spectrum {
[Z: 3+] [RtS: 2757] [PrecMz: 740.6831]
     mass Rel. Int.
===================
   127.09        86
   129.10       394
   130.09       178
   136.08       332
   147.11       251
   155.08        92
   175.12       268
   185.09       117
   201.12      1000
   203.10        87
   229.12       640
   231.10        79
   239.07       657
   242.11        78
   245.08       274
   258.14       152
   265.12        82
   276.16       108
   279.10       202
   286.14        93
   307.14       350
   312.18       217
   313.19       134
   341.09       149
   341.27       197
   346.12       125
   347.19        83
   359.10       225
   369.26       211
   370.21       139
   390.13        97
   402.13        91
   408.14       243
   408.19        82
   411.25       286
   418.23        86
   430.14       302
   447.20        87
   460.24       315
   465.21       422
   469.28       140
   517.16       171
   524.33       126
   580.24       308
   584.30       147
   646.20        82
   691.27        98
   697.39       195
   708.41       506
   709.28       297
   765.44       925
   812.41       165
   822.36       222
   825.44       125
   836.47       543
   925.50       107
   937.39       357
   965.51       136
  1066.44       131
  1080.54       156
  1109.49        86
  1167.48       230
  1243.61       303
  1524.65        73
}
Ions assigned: 147.11 y1+ +K, 307.14 y2+ +C[Carbamidomethyl], 408.19 y3+ +T, 465.21 y4+ +G, 580.24 y5+ +D, 709.28 y6+ +E, 822.36 y7+ +L, 937.39 y8+ +D, 1066.44 y9+ +E, 1167.48 y10+ +T, 229.12 b2+ +VE, 286.14 b3+ +G, 697.39 b7+, 812.41 b8+ +D, 925.50 b9+ +I, 129.10 y1-H2O+, 130.09 y1-NH3+, 447.20 y4-H2O+, 691.27 y6-H2O+, 201.12 a2+, 258.14 a3+, 242.11 internal GPS, 313.19 internal PSK, 346.12 internal TED, 370.21 internal GPSK
Top candidate: VEGPSKVDIQTEDLEDGTC[Carbamidomethyl]K (confidence 0.99)
PTMs: carbamidomethylation on C19
Chemical formula: C91H150N24O38S
Matched intensity: 43%
Organism: Homo sapiens
Observed mass: 2219.027 Da

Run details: Species: Homo sapiens. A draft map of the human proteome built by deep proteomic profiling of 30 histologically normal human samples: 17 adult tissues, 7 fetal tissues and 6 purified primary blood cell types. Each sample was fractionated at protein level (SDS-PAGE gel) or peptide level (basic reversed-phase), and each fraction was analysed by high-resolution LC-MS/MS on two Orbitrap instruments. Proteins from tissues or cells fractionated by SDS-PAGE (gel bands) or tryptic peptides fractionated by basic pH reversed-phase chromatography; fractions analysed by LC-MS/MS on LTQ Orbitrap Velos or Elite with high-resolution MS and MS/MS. Conditions of this sample: clinical group: histologically normal; time: adult; material: rectum; extract: basic reversed-phase peptide fractionation; method: basic reversed-phase fractionation, LTQ Orbitrap Elite; fraction: 16. For these spectra the fragmentation method was HCD.